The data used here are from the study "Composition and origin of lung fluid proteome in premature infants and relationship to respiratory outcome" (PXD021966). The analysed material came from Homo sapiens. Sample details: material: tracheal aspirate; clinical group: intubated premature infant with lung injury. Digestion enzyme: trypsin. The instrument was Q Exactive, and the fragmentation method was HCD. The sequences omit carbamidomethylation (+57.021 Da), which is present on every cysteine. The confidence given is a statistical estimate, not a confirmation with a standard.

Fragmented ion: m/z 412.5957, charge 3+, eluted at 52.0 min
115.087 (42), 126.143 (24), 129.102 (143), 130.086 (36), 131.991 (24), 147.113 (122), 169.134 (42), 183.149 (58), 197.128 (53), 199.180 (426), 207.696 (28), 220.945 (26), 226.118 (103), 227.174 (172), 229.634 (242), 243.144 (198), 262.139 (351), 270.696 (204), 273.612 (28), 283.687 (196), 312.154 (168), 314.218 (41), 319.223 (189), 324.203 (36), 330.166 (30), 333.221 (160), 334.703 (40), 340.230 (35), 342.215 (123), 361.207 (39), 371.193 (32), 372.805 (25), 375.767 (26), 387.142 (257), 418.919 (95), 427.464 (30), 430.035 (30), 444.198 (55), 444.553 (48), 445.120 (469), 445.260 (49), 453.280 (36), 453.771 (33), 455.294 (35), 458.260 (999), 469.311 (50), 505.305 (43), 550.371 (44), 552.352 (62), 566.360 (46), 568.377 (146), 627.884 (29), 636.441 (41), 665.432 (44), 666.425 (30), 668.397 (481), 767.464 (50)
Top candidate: LINKVPLPVDK
Posterior probability: 0.99
PTMs: none | Formula: C58H102N14O15 | Intensity explained: 63% | Cleavages seen: 8 of 10 | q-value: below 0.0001 | From protein: Secretoglobin family 3A member 2 (SCGB3A2, Q96PL1) | Position in protein: 23-33 | Neutral mass: 1234.765 Da
Labelled peaks: {"y4": 458.26, "y6": 668.40, "a2": 199.18, "y2": 262.14, "y4^2+": 229.63, "int NK": 243.14, "b2": 227.17, "int PVD": 312.15, "b6^2+": 333.22, "b5": 568.38, "y1-H2O": 129.10, "int NKV": 342.22, "y1": 147.11, "int VP": 197.13, "b4": 469.31, "y7": 767.46, "b6": 665.43, "b5-H2O": 550.37, "y9^2+": 505.31, "int VP-CO": 169.13, "y6^2+": 334.70, "y3": 361.21, "y1-NH3": 130.09, "int INKV": 455.29}